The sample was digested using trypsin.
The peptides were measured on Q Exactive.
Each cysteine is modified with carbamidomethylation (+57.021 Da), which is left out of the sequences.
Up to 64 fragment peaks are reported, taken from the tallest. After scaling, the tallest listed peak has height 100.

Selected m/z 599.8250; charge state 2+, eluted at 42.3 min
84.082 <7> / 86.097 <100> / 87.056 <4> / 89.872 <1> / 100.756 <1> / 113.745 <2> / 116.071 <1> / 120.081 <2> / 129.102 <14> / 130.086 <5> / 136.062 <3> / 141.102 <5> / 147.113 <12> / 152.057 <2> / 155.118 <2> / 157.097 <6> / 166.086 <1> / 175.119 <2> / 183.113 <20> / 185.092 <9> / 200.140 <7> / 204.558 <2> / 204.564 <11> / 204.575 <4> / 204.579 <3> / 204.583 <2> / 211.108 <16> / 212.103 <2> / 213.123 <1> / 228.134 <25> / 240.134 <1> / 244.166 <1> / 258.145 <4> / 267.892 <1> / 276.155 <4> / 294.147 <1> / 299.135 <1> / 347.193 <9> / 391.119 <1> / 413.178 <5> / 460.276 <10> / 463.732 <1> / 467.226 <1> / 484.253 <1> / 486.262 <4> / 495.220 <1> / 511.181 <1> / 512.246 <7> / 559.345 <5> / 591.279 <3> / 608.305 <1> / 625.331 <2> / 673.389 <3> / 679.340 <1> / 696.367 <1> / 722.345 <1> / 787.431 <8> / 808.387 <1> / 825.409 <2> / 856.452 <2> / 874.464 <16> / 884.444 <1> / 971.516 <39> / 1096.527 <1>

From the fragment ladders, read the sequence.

Neutral mass 1197.635 Da (precursor m/z 599.8250, 2+).

From the C-terminus, the y series, with water plus one proton (19.018) as its origin:
y1 147.113: +128.095 = K
y2 276.155: +129.042 = E
y3 347.193: +71.038 = A
y4 460.276: +113.083 = L/I
y5 559.345: +99.069 = V
y6 673.389: +114.044 = N
y7 787.431: +114.042 = N
y8 874.464: +87.033 = S
y9 971.516: +97.052 = P
Going from the last y ion to the whole peptide (MH+): 227.13 = tentatively A + R, or L/I + N, or Q + V, order unknown

These singly charged ions give only part of the sequence: {227.13}PSNNVLAEK. Any L could be I.

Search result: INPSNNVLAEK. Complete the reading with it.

227.13: IN, 227.127 by calculation
Peptide mass: 1197.635 Da (calculated).

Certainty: confident
Peaks accounted for: y1 at 147.113; y2 at 276.155; y3 at 347.193; y4 at 460.276; y5 at 559.345; y6 at 673.389; y7 at 787.431; y8 at 874.464; y9 at 971.516; y9(2+) at 486.262; b2 at 228.134; y1-H2O at 129.102; y1-NH3 at 130.086; y2-H2O at 258.145; y8-H2O at 856.452; b2-NH3 at 211.108; b7-NH3 at 722.345; a2 at 200.140; internal-PS-CO at 157.097; internal-PS at 185.092; internal-NP at 212.103; internal-NPS at 299.135; internal-NPSN at 413.178; internal-PSNNV at 512.246; internal-PSNNVL at 625.331; immonium K-NH3 at 84.082; immonium L/I at 86.097; immonium N at 87.056